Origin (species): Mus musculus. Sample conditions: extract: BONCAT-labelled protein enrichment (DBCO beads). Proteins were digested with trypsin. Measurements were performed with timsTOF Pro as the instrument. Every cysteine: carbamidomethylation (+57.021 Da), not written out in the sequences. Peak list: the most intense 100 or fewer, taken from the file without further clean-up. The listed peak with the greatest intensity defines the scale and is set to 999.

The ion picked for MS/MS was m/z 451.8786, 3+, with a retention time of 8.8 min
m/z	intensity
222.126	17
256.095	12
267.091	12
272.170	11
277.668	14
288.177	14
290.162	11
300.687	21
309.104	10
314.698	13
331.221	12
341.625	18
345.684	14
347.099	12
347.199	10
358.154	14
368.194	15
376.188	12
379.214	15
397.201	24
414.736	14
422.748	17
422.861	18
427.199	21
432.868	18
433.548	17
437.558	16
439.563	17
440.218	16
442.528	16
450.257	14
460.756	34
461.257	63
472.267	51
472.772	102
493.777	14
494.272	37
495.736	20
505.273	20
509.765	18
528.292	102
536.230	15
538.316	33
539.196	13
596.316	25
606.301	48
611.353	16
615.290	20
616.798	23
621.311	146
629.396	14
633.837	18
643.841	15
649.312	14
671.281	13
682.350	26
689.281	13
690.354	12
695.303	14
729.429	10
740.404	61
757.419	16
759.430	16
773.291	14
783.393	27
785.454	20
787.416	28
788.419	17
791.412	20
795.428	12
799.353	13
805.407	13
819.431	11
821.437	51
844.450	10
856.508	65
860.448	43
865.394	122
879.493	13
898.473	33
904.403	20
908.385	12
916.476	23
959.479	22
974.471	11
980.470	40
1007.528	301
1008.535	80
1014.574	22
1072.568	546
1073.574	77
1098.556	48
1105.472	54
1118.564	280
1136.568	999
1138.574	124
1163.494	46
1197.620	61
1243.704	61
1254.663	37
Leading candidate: GCESVEM(ox)TLRR
Reliability: fairly confident, 90%
Close rivals: n/a
Mods: oxidation on M7; Elemental formula: C52H92N18O20S2; Precursor mass error: -2.7 ppm; Backbone bonds with an ion: 5 of 10; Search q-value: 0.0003; Protein: Signal-induced proliferation-associated 1-like protein 1 (Sipa1l1, Q8C0T5); Organism: Mus musculus; Observed mass: 1352.614 Da; Residues whose order the peaks leave open: G1-C2, E6-L9
Fragment matches: 331.221 [y2]; 821.437 [y6]; 460.756 [y7++]; 1007.528 [y8]; 1136.568 [y9]; 347.099 [b3]; 1072.568 [y9-CH4SO]; 1118.564 [y9-H2O]; 1008.535 [y8 M+1]; 1073.574 [y9-CH4SO M+1]